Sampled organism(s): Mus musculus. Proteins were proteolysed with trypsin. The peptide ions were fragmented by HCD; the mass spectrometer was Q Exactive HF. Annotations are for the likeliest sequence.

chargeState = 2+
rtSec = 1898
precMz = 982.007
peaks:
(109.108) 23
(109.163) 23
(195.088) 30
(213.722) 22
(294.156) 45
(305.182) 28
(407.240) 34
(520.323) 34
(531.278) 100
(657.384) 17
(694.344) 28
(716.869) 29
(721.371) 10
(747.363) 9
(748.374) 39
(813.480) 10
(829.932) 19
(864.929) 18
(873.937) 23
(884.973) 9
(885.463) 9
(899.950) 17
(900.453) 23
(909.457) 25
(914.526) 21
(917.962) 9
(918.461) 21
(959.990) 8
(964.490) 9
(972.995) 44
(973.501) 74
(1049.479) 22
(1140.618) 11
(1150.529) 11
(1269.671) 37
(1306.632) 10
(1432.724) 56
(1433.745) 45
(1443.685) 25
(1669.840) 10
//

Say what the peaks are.
305.18 y3, 531.28 y5, 694.34 y6, 1049.48 y9, 1150.53 y10, 1306.63 y11, 1443.69 y12, 1669.84 y14, 884.97 y15++, 195.09 b2, 294.16 b3, 407.24 b4, 520.32 b5, 657.38 b6, 813.48 b7, 914.53 b8, 1140.62 b10, 1269.67 b11, 1432.72 b12, 716.87 b12++, 864.93 b15-NH3++, 899.95 b16-H2O++, 973.00 parent-H2O++, 973.50 parent-NH3++, 900.45 b16-H2O++ 13C

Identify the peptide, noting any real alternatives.
GHVLLHRTPEEYPESAK - very strong